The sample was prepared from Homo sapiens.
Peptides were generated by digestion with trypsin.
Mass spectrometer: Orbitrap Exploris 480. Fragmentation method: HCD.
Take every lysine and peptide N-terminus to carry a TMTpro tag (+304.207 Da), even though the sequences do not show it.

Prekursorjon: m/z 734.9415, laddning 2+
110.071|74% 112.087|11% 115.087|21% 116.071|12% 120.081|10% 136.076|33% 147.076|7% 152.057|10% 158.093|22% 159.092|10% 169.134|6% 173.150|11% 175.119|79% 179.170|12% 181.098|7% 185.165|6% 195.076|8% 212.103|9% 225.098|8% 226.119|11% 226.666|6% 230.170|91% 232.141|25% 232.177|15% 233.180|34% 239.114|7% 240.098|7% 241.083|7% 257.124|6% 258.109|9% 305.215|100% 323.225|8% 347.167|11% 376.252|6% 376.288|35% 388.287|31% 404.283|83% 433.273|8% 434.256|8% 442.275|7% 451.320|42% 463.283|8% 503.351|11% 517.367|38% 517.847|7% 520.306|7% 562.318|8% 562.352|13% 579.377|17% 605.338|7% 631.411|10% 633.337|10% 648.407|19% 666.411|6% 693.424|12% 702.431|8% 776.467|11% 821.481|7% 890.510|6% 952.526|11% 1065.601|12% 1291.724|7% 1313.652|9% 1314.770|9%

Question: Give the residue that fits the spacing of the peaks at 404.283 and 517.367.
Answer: The peaks are 113.084 apart, matching leucine or isoleucine (L/I) with residue mass 113.084.

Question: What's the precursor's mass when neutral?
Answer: Using (m/z − 1.00728) × 2, the mass is 1467.868 Da.

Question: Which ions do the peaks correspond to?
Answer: 305.215 -> tag ion | 376.288 -> a(1) | 404.283 -> b(1) | 451.320 -> y(1) | 517.367 -> b(2) | 562.352 -> y(2)-NH3 | 579.377 -> y(2) | 648.407 -> b(3) | 693.424 -> y(3) | 776.467 -> b(4) | 821.481 -> y(4) | 890.510 -> b(5) | 952.526 -> y(5) | 1065.601 -> y(6)

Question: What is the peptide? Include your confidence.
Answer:
1. VLMQNQK [99%]

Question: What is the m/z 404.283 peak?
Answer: The signal at m/z 404.283 corresponds to b(1), namely the first residue (V), charge 1+.

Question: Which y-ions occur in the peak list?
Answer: y1, y2, y3, y4, y5 and y6.

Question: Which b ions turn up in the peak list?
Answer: b1, b2, b3, b4 and b5.